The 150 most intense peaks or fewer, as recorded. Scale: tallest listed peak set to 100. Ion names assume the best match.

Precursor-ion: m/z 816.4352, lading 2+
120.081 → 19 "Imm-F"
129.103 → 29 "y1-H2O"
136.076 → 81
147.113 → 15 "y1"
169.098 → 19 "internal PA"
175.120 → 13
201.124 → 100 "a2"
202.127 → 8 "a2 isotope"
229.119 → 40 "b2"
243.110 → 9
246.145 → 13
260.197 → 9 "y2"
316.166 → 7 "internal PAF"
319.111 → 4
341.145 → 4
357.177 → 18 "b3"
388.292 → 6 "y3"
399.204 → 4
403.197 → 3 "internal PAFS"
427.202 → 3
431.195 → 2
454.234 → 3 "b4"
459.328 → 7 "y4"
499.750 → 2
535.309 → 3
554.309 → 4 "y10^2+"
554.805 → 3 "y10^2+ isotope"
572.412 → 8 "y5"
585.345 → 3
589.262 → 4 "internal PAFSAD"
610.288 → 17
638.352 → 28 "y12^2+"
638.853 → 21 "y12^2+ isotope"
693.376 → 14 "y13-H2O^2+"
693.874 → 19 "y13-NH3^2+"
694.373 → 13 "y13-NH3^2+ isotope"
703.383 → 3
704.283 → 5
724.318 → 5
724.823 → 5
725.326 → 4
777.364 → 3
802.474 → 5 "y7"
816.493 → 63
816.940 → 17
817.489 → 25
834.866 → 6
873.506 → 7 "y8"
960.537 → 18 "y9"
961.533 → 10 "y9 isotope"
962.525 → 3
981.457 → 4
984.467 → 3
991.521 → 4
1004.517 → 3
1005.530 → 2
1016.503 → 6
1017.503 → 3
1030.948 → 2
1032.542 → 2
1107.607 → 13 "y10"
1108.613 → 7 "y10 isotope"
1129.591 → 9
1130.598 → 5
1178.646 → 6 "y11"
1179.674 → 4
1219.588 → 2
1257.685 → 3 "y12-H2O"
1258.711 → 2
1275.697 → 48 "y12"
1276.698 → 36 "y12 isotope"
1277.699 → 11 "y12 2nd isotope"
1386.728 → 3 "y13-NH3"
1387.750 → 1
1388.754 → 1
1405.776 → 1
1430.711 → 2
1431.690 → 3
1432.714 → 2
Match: DIQPAFSADDIAKIK 0.99
Elemental formula: C73H118N18O24; Explained intensity: 61%; Bond coverage: 12 of 14; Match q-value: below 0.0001; Protein match: DNA replication licensing factor MCM3 (Mcm3, P25206); Taxon: Mus musculus; Measured neutral mass: 1630.856 Da; Residues whose order the peaks leave open: D1-I2

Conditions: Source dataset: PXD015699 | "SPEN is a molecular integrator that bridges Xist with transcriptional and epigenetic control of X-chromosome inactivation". Sampled organism(s): Mus musculus. Proteins were subjected to digestion with trypsin. Precursors were fragmented using HCD; instrument: Q Exactive HF-X.